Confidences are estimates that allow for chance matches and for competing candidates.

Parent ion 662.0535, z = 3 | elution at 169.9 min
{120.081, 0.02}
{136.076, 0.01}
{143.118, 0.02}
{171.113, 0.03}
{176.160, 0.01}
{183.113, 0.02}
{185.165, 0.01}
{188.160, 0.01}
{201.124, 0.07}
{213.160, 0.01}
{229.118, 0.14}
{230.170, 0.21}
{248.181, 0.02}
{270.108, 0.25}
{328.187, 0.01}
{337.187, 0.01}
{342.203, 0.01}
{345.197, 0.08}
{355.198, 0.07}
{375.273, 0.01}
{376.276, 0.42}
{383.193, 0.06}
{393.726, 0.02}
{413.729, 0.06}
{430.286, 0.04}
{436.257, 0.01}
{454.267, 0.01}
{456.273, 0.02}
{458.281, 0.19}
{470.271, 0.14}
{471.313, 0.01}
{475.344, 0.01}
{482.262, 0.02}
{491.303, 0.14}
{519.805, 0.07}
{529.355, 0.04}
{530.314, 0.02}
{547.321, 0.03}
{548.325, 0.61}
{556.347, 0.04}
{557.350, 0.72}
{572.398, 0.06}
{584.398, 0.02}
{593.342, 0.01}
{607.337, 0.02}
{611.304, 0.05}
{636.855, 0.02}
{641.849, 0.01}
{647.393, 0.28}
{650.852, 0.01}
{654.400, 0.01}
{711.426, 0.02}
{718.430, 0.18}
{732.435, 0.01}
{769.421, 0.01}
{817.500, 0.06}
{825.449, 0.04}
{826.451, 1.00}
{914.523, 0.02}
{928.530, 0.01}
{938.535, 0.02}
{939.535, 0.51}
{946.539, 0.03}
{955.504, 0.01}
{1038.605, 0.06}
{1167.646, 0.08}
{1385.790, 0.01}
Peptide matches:
1. [TMT6plex]-DIVPGDIVEVAVGDK[TMT6plex]	0.99
Modifications: a TMT 6/10/11-plex tag on the N-terminus and a TMT 6/10/11-plex tag on K15 | Molecular formula: C83[13C]8H152N18[15N]2O28 | Monoisotopic mass: 1983.1294 Da | Matched intensity: 86% | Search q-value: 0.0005 | Observed mass: 1983.139 Da | Order taken from the database: none
Peak identities: y1 at 376.28, y2 at 491.30, y3 at 548.33, y4 at 647.39, y5 at 718.43, y6 at 817.50, y7 at 946.54, y14^3 at 547.32, b1 at 345.20, b2 at 458.28, b3 at 557.35, b4 at 654.40, b5 at 711.43, b6 at 826.45, b7 at 939.54, b8 at 1038.61, b9 at 1167.65, y3-H2O at 530.31, y7-H2O at 928.53, a2 at 430.29, a3 at 529.36, internal-VA-CO at 143.12, internal-VA at 171.11, internal-IV-CO at 185.17, internal-DI-CO at 201.12, internal-IV at 213.16, internal-DI at 229.12, internal-PGD at 270.11, internal-DIV at 328.19, internal-IVE at 342.20, internal-PGDI at 383.19, internal-PGDIV at 482.26, internal-PGDIVE at 611.30, cleaved tag at 230.17

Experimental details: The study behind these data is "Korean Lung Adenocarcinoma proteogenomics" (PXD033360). The analysed material came from Homo sapiens. Sample details: material: lung tissue; clinical group: never-smoker lung adenocarcinoma without EGFR or ALK alteration; extract: tryptic peptides, high-pH reversed-phase fraction, global proteome; fraction: 7. Proteins were proteolysed with trypsin. Spectra were recorded on Q Exactive using HCD fragmentation.